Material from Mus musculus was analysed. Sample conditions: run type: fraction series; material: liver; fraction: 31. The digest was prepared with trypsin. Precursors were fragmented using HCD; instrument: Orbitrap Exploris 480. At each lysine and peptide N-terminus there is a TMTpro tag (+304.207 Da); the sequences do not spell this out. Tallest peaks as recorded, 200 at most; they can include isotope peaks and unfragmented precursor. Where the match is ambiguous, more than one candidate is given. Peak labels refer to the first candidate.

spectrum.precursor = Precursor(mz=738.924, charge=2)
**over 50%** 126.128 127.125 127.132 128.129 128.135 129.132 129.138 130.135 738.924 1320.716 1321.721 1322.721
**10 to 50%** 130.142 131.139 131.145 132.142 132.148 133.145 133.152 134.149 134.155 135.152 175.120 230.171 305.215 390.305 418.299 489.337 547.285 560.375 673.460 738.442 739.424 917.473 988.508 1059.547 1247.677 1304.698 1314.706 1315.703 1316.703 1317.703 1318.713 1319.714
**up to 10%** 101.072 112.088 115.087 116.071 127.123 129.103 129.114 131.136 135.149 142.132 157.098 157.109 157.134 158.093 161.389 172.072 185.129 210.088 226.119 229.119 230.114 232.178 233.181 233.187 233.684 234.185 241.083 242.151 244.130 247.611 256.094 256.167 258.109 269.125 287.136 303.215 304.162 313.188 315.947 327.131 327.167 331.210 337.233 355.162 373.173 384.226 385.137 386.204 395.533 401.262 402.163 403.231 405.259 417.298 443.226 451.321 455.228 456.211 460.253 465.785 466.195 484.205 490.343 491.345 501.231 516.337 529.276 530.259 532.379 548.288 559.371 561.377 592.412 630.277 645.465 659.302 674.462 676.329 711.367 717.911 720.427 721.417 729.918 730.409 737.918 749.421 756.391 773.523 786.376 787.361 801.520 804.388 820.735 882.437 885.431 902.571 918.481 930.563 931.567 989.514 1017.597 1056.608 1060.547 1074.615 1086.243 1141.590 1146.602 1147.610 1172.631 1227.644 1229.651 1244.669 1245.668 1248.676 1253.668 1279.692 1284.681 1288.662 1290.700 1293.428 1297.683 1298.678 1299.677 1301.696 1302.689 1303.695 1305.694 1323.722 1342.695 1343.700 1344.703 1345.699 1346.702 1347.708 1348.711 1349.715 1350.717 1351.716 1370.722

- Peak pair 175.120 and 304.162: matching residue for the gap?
  With a residue mass of 129.043, glutamate (E) matches the gap of 129.042.

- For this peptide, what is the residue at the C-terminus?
  Arginine, symbol R.

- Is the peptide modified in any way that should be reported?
  None to report.

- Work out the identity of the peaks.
  175.120 (y1), 304.162 (y2), 403.231 (y3), 460.253 (y4), 547.285 (y5), 676.329 (y6), 804.388 (y7), 917.473 (y8), 988.508 (y9), 1059.547 (y10), 418.299 (b1), 489.337 (b2), 560.375 (b3), 673.460 (b4), 801.520 (b5), 930.563 (b6), 1017.597 (b7), 1074.615 (b8), 157.109 (y1-H2O), 158.093 (y1-NH3), 287.136 (y2-NH3), 386.204 (y3-NH3), 443.226 (y4-NH3), 529.276 (y5-H2O), 530.259 (y5-NH3), 659.302 (y6-NH3), 786.376 (y7-H2O), 787.361 (y7-NH3), 1056.608 (b8-H2O), 390.305 (a1), 532.379 (a3), 645.465 (a4), 773.523 (a5), 902.571 (a6), 729.918 (prec-H2O²⁺), 730.409 (prec-NH3²⁺), 738.924 (prec²⁺), 226.119 (SGV-H2O internal), 244.130 (SGV internal), 256.167 (AAI internal), 313.188 (AIQ internal), 373.173 (ESGV internal), 384.226 (AAIQ internal), 402.163 (QESG internal), 101.072 (immonium Q), 112.088 (immonium R-NH3), 129.114 (immonium R), 305.215 (whole tag), 126.128 (reporter ion), 127.123 (reporter ion), 127.125 (reporter ion), 127.132 (reporter ion), 128.129 (reporter ion), 128.135 (reporter ion), 129.132 (reporter ion), 129.138 (reporter ion), 130.135 (reporter ion), 130.142 (reporter ion), 131.136 (reporter ion), 131.139 (reporter ion), 131.145 (reporter ion), 132.142 (reporter ion), 132.148 (reporter ion), 133.145 (reporter ion), 133.152 (reporter ion), 134.149 (reporter ion), 134.155 (reporter ion), 135.149 (reporter ion), 135.152 (reporter ion), 490.343 (b2 13C), 548.288 (y5 13C), 561.377 (b3 13C), 674.462 (b4 13C), 739.424 (prec²⁺ 13C), 918.481 (y8 13C), 931.567 (b6 13C), 989.514 (y9 13C), 1060.547 (y10 13C)

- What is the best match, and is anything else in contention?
  LAAIQESGVER - confident

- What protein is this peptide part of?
  Proteasome subunit beta type-6 (Psmb6, Q60692), residues 209 to 219.

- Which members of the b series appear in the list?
  b1, b2, b3, b4, b5, b6, b7 and b8.

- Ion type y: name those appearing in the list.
  y1, y2, y3, y4, y5, y6, y7, y8, y9 and y10.